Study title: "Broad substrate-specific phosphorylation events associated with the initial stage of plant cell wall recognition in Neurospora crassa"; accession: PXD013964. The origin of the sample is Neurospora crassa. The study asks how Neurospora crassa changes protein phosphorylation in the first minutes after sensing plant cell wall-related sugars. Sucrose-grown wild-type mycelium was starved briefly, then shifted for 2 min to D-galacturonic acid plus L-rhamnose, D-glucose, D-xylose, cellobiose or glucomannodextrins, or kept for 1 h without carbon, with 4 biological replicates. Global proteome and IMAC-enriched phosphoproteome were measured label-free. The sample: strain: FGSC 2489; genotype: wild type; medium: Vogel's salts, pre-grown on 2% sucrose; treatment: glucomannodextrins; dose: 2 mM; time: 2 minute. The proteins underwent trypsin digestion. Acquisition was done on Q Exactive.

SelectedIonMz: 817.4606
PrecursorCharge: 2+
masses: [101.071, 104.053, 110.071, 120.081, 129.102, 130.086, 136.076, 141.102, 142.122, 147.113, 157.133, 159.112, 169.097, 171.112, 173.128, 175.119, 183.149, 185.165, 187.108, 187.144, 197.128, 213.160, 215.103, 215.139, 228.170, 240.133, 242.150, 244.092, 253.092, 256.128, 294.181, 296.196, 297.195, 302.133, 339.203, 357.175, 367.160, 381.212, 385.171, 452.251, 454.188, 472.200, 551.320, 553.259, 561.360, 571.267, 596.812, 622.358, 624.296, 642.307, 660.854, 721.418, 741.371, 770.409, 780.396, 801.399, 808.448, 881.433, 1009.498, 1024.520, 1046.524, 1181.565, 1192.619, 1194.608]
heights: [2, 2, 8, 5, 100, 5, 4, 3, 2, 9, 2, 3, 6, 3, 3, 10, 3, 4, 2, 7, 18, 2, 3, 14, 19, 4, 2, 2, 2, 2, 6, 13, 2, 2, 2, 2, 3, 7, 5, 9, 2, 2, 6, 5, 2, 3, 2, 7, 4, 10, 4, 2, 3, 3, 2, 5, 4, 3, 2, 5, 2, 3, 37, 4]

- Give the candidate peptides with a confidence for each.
  * LTVKPASESVAVASFK: 99%

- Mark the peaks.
  y1 (147.113), y2 (294.181), y3 (381.212), y4 (452.251), y5 (551.320), y6 (622.358), y7 (721.418), y8 (808.448), y10 (1024.520), y12 (1192.619), y12²⁺ (596.812), y13²⁺ (660.854), b2 (215.139), y1-H2O (129.102), y1-NH3 (130.086), b2-H2O (197.128), b3-H2O (296.196), a2 (187.144), internal AVA (242.150), internal PAS (256.128), internal PASE (385.171), internal PASES (472.200), internal PASESV (571.267), F immonium (120.081)

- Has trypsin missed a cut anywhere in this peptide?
  Missed sites: 0.

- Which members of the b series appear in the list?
  b2.

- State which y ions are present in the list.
  y1, y2, y3, y4, y5, y6, y7, y8, y10, y12 and y13.

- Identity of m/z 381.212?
  For m/z 381.212, the assignment is y3: the last 3 residues (SFK), charge 1+.